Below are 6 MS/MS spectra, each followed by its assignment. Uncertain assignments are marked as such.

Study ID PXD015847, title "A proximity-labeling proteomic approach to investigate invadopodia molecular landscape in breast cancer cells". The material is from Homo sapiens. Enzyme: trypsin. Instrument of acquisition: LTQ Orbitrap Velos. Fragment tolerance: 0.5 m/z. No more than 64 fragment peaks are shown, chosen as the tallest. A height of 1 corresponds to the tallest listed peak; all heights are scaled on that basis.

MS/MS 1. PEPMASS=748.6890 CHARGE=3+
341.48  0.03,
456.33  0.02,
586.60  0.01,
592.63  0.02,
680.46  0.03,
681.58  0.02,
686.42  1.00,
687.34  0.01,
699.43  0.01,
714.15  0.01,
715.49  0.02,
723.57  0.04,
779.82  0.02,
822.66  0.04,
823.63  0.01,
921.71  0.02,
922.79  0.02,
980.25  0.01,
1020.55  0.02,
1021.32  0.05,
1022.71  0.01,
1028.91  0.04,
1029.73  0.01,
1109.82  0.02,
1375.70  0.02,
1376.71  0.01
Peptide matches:
- TSPN(deam)GNDTSSVSGWGDPKPALR (low)
- TSPNGN(deam)DTSSVSGWGDPKPALR (very low)
Same sequence; the site is what is uncertain.
Labelled peaks, assuming the first: y11^2 = 592.63, y20^3 = 686.42, y20^2 = 1028.91

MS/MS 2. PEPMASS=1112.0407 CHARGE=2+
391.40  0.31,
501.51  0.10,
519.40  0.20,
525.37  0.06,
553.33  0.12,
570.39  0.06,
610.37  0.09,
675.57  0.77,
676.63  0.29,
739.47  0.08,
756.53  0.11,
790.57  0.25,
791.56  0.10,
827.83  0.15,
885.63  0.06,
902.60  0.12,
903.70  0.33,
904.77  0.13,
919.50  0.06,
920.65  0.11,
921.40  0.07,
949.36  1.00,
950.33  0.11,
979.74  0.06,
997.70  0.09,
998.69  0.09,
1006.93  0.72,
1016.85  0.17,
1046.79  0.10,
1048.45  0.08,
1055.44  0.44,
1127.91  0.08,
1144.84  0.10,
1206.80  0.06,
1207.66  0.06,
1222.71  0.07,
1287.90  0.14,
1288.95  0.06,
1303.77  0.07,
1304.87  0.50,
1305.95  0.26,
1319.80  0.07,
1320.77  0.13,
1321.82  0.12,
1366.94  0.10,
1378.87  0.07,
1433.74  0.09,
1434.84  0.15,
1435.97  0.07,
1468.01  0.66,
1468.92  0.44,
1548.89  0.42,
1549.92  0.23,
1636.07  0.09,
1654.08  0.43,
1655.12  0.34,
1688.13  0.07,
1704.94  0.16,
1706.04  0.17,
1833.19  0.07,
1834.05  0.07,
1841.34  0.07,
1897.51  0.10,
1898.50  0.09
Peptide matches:
- NPN(deam)GWWYC(cam)QILDGVKPFK (very high)
Modifications: deamidation on N3 and carbamidomethylation on C8 | Intensity explained: 87% | Taxon: Homo sapiens
Labelled peaks: y3 = 391.40, y4-H2O = 501.51, y4 = 519.40, b5-NH3 = 553.33, b5 = 570.39, y6 = 675.57, y6 iso1 = 676.63, b6-NH3 = 739.47, b6 = 756.53, y7 = 790.57, y7 iso1 = 791.56, y13^2 = 827.83, y8-H2O = 885.63, b7-NH3 = 902.60, y8 = 903.70, y8 iso1 = 904.77, b7 = 919.50, y14^2 = 920.65, y15^2 = 949.36, y16-H2O^2 = 997.70, y16^2 = 1006.93, y9 = 1016.85, y17^2 = 1055.44, y10-NH3 = 1127.91, y10 = 1144.84, b9 = 1207.66, y11-NH3 = 1287.90, y11-NH3 iso1 = 1288.95, b10-NH3 = 1303.77, y11 = 1304.87, y11 iso1 = 1305.95, b10 = 1320.77, b10 iso1 = 1321.82, b11 = 1433.74, y12 = 1468.01, y12 iso1 = 1468.92, b12 = 1548.89, b12 iso1 = 1549.92, y13-H2O = 1636.07, y13 = 1654.08, y13 iso1 = 1655.12, b14 = 1704.94, b14 iso1 = 1706.04, b15 = 1833.19, b15 iso1 = 1834.05

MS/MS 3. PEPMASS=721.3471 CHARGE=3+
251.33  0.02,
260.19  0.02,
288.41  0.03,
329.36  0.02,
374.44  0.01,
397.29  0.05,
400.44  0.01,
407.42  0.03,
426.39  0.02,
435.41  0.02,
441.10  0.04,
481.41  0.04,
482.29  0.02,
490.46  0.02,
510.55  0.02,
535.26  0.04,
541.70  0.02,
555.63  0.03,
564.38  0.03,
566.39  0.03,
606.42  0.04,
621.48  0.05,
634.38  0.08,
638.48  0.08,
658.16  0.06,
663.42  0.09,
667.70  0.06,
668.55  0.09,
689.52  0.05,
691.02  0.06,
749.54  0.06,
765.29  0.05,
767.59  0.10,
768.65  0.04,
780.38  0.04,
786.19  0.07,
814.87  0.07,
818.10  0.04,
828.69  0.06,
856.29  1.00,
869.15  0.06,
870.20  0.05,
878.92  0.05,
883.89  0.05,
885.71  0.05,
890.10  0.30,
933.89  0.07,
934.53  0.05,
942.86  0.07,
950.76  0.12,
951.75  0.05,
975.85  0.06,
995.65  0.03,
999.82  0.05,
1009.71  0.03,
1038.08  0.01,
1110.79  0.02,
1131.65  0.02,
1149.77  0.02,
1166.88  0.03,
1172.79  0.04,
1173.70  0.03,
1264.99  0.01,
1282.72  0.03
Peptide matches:
- (fo)-HIQQVDC(cam)SGNDLEQLHIK (high)
Modifications: formylation on the N-terminus and carbamidomethylation on C7 | Intensity explained: 15% | Taxon: Homo sapiens
Labelled peaks: y2 = 260.19, y3 = 397.29, b3 = 407.42, b4 = 535.26, y9^2 = 555.63, y5-NH3 = 621.48, b5 = 634.38, y5 = 638.48, y6 = 767.59, y6 iso1 = 768.65, y8 = 995.65, y10 = 1166.88, b11 = 1282.72

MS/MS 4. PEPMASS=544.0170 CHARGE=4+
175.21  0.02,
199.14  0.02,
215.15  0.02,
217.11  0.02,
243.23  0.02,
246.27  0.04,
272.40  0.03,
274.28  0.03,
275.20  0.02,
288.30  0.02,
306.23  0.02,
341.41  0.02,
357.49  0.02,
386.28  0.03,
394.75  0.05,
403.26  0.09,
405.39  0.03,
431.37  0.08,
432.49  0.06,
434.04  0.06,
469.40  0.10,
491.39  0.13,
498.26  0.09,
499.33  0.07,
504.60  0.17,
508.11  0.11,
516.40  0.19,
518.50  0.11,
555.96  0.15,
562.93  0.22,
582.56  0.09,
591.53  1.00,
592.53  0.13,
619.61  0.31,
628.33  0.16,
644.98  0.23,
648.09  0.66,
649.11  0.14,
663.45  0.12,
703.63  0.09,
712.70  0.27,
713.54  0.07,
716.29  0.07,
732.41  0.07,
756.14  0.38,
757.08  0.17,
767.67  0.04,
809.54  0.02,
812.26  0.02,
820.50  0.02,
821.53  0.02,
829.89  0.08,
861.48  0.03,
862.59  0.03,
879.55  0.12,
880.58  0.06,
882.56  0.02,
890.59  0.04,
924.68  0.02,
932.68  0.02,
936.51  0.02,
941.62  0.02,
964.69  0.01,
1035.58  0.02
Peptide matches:
- C(cam)LELFSELAED(cam)KENYKK (very low)
- C(cam)LELFSELAE(cam)DKENYKK (very low)
- C(cam)LELFSELAEDKE(cam)NYKK (very low)
- C(cam)LELFSELAEDK(cam)ENYKK (very low)
Same sequence; the site is what is uncertain.
Labelled peaks, assuming the first: a2 = 246.27, b2 = 274.28, y5^2 = 341.41, b3 = 403.26, y6^2 = 405.39, y7^2 = 491.39, b4-H2O = 498.26, y12^3 = 504.60, b4 = 516.40, y8^2 = 555.96, y9-H2O^2 = 582.56, y9^2 = 591.53, y10^2 = 648.09, b5 = 663.45, y11-H2O^2 = 703.63, y11^2 = 712.70, b6-H2O = 732.41, y12^2 = 756.14, y6 = 809.54, y13^2 = 829.89, b7-H2O = 861.48, b7 = 879.55, b7 iso1 = 880.58

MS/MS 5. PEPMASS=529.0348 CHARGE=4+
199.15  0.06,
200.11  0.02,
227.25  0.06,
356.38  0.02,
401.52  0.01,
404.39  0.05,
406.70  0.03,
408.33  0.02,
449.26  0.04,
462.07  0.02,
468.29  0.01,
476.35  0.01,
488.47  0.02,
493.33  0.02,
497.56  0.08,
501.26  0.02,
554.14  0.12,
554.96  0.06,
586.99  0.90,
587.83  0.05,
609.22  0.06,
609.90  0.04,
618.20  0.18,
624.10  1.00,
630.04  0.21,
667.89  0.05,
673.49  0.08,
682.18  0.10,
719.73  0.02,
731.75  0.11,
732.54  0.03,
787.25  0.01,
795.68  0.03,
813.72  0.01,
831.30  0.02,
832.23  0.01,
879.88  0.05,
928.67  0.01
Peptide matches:
- LLEPAQVQQLADKYH(cam)FR (low)
- LLEPAQVQQLADK(cam)YHFR (very low)
- LLEPAQVQQLAD(cam)KYHFR (very low)
Same sequence; the site is what is uncertain.
Labelled peaks, assuming the first: a2 = 199.15, b2 = 227.25, y5^2 = 404.39, y8^2 = 554.14, y14^3 = 586.99, y9^2 = 618.20, y15^3 = 630.04, y10^2 = 682.18, y11^2 = 731.75, y12^2 = 795.68

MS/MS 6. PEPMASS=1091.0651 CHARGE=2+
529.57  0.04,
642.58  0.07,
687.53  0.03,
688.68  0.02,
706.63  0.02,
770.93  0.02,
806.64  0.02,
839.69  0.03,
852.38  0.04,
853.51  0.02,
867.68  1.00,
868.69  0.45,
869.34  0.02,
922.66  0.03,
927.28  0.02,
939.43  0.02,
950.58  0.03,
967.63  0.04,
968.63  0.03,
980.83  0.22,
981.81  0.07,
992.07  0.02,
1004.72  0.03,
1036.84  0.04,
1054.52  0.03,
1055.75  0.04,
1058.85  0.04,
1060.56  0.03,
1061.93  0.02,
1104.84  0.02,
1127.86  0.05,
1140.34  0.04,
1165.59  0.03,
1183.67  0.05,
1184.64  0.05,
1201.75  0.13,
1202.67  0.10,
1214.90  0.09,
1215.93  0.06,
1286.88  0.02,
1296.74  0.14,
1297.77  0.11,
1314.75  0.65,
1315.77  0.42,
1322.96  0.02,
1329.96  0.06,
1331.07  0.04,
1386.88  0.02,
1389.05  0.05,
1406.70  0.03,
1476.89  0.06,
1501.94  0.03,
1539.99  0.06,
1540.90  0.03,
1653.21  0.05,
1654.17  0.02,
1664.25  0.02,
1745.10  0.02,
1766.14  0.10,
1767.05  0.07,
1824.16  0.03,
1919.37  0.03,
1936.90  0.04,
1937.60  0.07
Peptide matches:
- (cam)-ELFEEFDSFLPGAIIGIAR (very low)
- ELFE(cam)EFDSFLPGAIIGIAR (very low)
- ELFEE(cam)FDSFLPGAIIGIAR (very low)
- E(cam)LFEEFDSFLPGAIIGIAR (very low)
Same sequence; the site is what is uncertain.
Labelled peaks, assuming the first: y5 = 529.57, y6 = 642.58, b5-H2O = 687.53, y9 = 867.68, y9 iso1 = 868.69, b7-NH3 = 950.58, b7 = 967.63, b7 iso1 = 968.63, y10 = 980.83, y10 iso1 = 981.81, b8 = 1054.52, y11 = 1127.86, b9-H2O = 1183.67, b9 = 1201.75, b9 iso1 = 1202.67, y12 = 1214.90, y12 iso1 = 1215.93, b10-H2O = 1296.74, b10-H2O iso1 = 1297.77, b10 = 1314.75, b10 iso1 = 1315.77, y13 = 1329.96, y13 iso1 = 1331.07, b13 = 1539.99, b13 iso1 = 1540.90, b15 = 1766.14, b15 iso1 = 1767.05